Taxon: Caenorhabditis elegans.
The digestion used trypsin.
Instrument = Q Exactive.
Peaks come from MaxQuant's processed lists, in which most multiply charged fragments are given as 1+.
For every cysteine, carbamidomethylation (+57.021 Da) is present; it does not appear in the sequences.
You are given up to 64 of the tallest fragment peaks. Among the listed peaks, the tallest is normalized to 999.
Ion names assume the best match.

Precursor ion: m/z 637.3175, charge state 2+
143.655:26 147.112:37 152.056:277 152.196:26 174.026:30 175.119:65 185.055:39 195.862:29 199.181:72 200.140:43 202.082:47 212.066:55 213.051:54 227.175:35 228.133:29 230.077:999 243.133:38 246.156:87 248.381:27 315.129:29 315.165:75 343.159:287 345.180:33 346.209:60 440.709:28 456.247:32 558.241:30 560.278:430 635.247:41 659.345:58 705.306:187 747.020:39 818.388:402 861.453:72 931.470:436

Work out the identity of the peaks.
y1+ +K 147.112; y4+ +GAA 346.209; y7+ +EDD 705.306; y8+ +L 818.388; y9+ +L 931.470; b2+ +DN 230.077; b3+ +I 343.159; b4+ +L 456.247; y2-H2O+ 200.140; b2-H2O+ 212.066; b2-NH3+ 213.051; a2+ 202.082; a3+ 315.165; IL-CO internal 199.181; IL internal 227.175; NI internal 228.133; LE internal 243.133; DGAA internal 315.129

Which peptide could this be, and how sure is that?
DNILLEDDGAAK 99%